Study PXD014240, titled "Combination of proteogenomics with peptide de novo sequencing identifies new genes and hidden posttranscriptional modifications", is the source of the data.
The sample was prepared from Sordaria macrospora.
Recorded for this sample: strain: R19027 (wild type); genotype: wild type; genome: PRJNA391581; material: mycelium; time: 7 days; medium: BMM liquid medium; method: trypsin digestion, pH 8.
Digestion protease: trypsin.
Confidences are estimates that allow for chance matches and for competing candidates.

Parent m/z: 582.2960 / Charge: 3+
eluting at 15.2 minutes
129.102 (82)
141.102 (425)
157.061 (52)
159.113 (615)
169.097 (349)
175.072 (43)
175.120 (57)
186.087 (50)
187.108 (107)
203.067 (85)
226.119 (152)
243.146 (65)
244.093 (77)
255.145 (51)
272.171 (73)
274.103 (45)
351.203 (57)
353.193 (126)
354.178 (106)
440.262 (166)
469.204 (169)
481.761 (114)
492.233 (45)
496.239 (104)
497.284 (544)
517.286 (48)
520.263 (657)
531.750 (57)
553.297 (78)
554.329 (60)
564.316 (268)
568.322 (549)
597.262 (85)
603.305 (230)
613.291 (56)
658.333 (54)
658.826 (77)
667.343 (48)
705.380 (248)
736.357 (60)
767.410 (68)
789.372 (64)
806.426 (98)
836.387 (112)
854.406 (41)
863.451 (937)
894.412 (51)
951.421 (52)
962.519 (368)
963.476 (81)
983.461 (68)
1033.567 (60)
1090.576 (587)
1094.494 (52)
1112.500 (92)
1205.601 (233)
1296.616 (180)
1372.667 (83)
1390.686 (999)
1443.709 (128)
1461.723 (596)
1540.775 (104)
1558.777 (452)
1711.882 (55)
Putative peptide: SVPAGQN[Deamidated]GAVGTHAGPAPR
How sure: 99%
PTMs: deamidation on N7
Molecular formula: C73H117N25O25
Monoisotopic mass: 1743.8652 Da
Mass error: +0.5 ppm
Explained intensity: 78%
Cleavages seen: 16 of 18
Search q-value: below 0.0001
Protein: Histone deacetylase interacting domain-containing protein (SMACR_05784, A0A8S8ZG17)
Protein positions: 394-412
Measured neutral mass: 1743.866 Da
Annotation:
175.120	y1+
272.171	y2+
440.262	y4+
497.284	y5+
568.322	y6+
705.380	y7+
353.193	y7++
806.426	y8+
863.451	y9+
962.519	y10+
481.761	y10++
517.286	y11++
1090.576	y12+
1205.601	y13+
603.305	y13++
667.343	y14++
1390.686	y15+
1461.723	y16+
1558.777	y17+
520.263	y17+++
187.108	b2+
255.145	y2-NH3+
658.333	y14-H2O++
658.826	y14-NH3++
1372.667	y15-H2O+
1443.709	y16-H2O+
1540.775	y17-H2O+
169.097	b2-H2O+
159.113	a2+
186.087	int(GQ)
226.119	int(PAG)
244.093	int(QN[Deamidated])
354.178	int(PAGQ)
469.204	int(PAGQN[Deamidated])